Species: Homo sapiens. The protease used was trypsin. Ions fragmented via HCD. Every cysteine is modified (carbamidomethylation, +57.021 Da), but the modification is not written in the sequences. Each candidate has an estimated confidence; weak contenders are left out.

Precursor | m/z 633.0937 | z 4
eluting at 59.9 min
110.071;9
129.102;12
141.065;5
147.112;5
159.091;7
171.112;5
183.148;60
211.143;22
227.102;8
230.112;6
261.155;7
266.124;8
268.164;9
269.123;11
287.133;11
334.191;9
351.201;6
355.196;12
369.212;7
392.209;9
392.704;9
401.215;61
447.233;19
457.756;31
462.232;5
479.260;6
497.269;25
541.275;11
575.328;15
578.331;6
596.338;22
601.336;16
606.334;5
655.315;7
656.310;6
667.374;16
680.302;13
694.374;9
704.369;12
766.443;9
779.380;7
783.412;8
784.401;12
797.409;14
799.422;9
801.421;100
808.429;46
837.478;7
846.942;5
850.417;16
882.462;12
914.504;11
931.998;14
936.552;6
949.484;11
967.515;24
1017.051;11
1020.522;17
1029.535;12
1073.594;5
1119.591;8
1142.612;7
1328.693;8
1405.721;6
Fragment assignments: Imm-H (110.071); y1-H2O (129.102); y1 (147.112); Imm-W (159.091); LG internal (171.112); a2 (183.148); b2 (211.143); PE internal (227.102); TQ internal (230.112); y2 (261.155); HQ internal (266.124); b3 (268.164); GTQ-H2O internal (269.123); GTQ internal (287.133); b4-H2O (351.201); PEK internal (355.196); b4 (369.212); y6-H2O++ (392.209); y6-NH3++ (392.704); y6++ (401.215); y3 (447.233); y7++ (457.756); b5-H2O (479.260); b5 (497.269); PEKW internal (541.275); y4 (575.328); b6-H2O (578.331); b6 (596.338); b12++ (601.336); PEKWN internal (655.315); b7 (667.374); b13++ (694.374); y5 (704.369); b8 (766.443); y6-H2O (783.412); y6-NH3 (784.401); y12++ (797.409); b15-H2O++ (799.422); y6 (801.421); b15++ (808.429); b9 (837.478); y13++ (846.942); y14++ (882.462); y7 (914.504); y15++ (931.998); b10 (936.552); y16++ (967.515); y17++ (1017.051); y8 (1029.535); y9 (1142.612); y10 (1328.693)
Possible identities:
  PLGTQVAVAVHQWLDIPEKWNK [99%]
Formula: C118H181N31O31; Mass error: -3.3 ppm; From protein: Selenide, water dikinase 1 (SEPHS1, P49903); Location: 202-223; Protein's organism: Homo sapiens